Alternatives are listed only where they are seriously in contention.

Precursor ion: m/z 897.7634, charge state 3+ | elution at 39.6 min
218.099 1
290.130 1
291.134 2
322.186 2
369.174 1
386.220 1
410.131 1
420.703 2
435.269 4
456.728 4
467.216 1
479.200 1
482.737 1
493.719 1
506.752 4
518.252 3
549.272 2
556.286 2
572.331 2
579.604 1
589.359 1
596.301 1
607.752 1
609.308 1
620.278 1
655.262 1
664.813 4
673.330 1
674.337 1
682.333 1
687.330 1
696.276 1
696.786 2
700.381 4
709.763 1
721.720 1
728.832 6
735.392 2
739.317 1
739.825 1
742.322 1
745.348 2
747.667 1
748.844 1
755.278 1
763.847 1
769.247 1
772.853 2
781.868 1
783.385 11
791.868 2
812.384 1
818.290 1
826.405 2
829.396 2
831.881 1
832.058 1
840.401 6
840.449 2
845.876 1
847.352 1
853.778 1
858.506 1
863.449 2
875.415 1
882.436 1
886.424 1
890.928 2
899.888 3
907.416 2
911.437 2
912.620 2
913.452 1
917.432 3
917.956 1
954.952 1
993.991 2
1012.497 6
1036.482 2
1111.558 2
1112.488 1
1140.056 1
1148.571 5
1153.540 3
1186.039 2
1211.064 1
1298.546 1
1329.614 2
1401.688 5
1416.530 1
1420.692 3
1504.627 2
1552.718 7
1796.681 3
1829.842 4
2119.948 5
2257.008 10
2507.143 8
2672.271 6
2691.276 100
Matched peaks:
| m/z | ion |
|---|---|
| 386.220 | y(3)+ +NPR |
| 549.272 | y(4)+ +Y |
| 783.385 | y(6)+ +PH |
| 840.401 | y(7)+ +G |
| 420.703 | y(7)++ |
| 911.437 | y(8)+ +A |
| 1012.497 | y(9)+ +T |
| 506.752 | y(9)++ |
| 1111.558 | y(10)+ +V |
| 556.286 | y(10)++ |
| 664.813 | y(12)++ +GC[+57.0215] |
| 728.832 | y(13)++ +Q |
| 886.424 | y(16)++ +DLS |
| 2119.948 | y(19)+ +QYG |
| 2257.008 | y(20)+ +H |
| 2507.143 | y(22)+ +HI |
| 322.186 | b(3)+ +AIH |
| 435.269 | b(4)+ +I |
| 572.331 | b(5)+ +H |
| 700.381 | b(6)+ +Q |
| 863.449 | b(7)+ +Y |
| 518.252 | b(9)++ +GD |
| 1148.571 | b(10)+ +L |
| 682.333 | b(12)++ +SQ |
| 1420.692 | b(13)+ +G |
| 890.928 | b(16)++ +C[+57.0215]VT |
| 954.952 | b(18)++ +AG |
| 1153.540 | b(21)++ +PHY |
| 763.847 | y(14)-NH3++ |
| 609.308 | b(11)-H2O++ |
| 673.330 | b(12)-H2O++ |
| 781.868 | b(14)-H2O++ |
| 831.881 | b(15)-NH3++ |
| 917.432 | b(17)-H2O++ |
| 2691.276 | precursor+ |
Top hit: AIHIHQYGDLSQGC[+57.0215]VTAGPHYNPR, 99%
Precursor mass error: -3.3 ppm
Matched intensity: 66%
Bonds covered: 19 of 23
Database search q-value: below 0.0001
Measured neutral mass: 2690.268 Da

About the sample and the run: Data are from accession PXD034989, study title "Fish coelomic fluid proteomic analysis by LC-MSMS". Proteolysis was carried out with trypsin. The measurements were made on timsTOF Pro.